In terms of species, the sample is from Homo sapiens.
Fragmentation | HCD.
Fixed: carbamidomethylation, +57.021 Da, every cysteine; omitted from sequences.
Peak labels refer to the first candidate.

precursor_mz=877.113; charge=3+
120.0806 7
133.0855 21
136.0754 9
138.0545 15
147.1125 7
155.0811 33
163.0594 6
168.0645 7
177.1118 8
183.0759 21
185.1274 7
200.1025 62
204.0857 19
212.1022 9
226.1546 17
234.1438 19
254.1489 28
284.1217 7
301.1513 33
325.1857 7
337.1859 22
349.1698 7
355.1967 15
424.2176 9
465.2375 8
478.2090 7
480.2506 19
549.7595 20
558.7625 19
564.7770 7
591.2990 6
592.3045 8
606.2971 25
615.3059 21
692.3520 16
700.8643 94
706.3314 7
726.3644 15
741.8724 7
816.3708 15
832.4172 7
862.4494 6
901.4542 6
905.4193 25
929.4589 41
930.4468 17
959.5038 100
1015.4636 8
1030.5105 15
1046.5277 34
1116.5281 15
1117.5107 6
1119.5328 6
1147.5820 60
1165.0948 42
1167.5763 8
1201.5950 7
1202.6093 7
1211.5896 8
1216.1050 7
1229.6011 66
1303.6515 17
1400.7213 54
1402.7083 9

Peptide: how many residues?
25 residues in total.

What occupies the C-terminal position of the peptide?
K, lysine.

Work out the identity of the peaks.
y9	959.5038
y14^2	700.8643
b11	1229.6011
b2	200.1025
y11	1147.5820
y14	1400.7213
y22^2	1165.0948
y10	1046.5277
b3	301.1513
int. PG	155.0811
int. PGV	254.1489
b11-H2O^2	606.2971
b8	905.4193
b11^2	615.3059
b2-NH3	183.0759
b10-H2O^2	549.7595
y9^2	480.2506
y2	234.1438
b10^2	558.7625
y13	1303.6515
b13^2	692.3520
int. PGVT	355.1967
b10	1116.5281
int. PN	212.1022
int. QTPP	424.2176
b11-H2O	1211.5896
y4	478.2090
int. LPN	325.1857
y3	349.1698
b14^2	741.8724
y1	147.1125
b3-NH3	284.1217
y5	591.2990
y8	862.4494

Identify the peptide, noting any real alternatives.
AQTPPCHLPNIPGVTSPGTLIEDSK (confidence 99%)

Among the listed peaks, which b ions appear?
b2, b3, b8, b10, b11, b13 and b14.